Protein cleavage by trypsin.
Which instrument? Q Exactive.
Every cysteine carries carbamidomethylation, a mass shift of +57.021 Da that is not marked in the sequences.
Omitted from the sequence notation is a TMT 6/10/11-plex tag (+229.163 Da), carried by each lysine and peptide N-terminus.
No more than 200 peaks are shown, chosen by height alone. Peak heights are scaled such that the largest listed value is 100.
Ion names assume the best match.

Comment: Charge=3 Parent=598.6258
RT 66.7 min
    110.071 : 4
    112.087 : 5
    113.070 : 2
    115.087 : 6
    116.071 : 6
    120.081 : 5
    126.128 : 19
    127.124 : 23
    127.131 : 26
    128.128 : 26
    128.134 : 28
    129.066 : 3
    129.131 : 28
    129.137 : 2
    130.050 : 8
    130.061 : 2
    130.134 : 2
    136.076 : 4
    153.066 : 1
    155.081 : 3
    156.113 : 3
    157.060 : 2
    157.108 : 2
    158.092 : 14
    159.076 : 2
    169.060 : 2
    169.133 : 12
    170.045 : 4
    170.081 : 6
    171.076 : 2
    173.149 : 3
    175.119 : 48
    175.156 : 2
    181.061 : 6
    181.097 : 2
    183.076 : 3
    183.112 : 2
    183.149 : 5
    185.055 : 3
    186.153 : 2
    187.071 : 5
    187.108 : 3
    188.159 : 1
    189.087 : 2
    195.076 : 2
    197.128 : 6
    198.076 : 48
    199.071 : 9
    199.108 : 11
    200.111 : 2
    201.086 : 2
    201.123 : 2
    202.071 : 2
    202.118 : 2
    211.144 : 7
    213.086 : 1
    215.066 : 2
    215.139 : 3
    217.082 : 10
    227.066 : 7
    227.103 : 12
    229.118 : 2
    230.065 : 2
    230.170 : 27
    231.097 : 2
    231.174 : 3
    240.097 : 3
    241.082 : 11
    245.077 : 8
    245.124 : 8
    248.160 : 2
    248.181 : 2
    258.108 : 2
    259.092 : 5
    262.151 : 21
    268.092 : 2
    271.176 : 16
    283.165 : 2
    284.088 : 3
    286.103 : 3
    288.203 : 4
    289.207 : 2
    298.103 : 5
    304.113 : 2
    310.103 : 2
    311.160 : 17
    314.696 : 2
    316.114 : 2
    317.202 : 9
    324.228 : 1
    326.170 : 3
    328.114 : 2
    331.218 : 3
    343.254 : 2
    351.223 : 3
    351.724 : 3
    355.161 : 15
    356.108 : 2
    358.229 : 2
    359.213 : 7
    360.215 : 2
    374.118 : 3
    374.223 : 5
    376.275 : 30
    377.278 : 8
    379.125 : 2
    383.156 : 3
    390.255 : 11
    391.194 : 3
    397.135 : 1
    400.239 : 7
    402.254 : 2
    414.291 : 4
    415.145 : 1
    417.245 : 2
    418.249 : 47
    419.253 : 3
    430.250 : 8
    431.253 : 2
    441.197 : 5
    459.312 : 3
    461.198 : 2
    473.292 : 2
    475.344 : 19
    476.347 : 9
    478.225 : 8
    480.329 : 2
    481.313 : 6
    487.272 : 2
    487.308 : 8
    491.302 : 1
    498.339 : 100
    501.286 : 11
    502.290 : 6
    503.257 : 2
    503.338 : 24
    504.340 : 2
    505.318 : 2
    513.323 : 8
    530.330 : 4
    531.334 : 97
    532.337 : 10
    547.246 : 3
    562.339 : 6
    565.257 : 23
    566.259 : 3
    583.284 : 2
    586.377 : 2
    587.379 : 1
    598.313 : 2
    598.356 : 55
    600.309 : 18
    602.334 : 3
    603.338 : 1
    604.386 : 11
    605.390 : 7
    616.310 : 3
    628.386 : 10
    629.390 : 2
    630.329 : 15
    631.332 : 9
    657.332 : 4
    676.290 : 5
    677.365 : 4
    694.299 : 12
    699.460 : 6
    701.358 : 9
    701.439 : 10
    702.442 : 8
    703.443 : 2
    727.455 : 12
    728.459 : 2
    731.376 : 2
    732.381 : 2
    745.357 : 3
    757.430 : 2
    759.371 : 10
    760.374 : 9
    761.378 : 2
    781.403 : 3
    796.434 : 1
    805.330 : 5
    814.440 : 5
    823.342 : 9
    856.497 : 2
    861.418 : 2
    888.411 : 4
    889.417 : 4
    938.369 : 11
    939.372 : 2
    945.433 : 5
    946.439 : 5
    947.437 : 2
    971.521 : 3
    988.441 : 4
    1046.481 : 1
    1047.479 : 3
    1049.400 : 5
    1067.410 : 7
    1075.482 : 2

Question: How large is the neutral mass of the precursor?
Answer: The value is 1792.856 Da, the product of (m/z − 1.00728) and 3.

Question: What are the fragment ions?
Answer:
mz,ion
112.087,imm(R-NH3)
126.128,reporter
127.124,reporter
127.131,reporter
128.128,reporter
128.134,reporter
129.131,reporter
129.137,reporter
130.134,reporter
157.108,y1-H2O
158.092,y1-NH3
175.119,y1
230.170,tag ion
231.174,tag ion isotope
245.124,y2-NH3
262.151,y2
286.103,internal ESS-H2O
304.113,internal ESS
317.202,b1
326.170,internal PVE
356.108,internal EDE-H2O
374.118,internal EDE
390.255,a2
391.194,y3
400.239,b2-H2O
418.249,b2
419.253,b2 isotope
441.197,internal PVED
461.198,y4-NH3
478.225,y4
503.338,a3
504.340,a3 isotope
513.323,b3-H2O
531.334,b3
532.337,b3 isotope
547.246,y5-H2O
565.257,y5
566.259,y5 isotope
628.386,b4
629.390,b4 isotope
676.290,y6-H2O
694.299,y6
699.460,a5
727.455,b5
728.459,b5 isotope
805.330,y7-H2O
823.342,y7
856.497,b6
938.369,y8
939.372,y8 isotope
971.521,b7
1049.400,y9-H2O
1067.410,y9

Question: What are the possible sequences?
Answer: STLPVEDEESSESR
Assignment confidence: 0.99
Alternatives: n/a

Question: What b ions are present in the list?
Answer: b1, b2, b3, b4, b5, b6 and b7.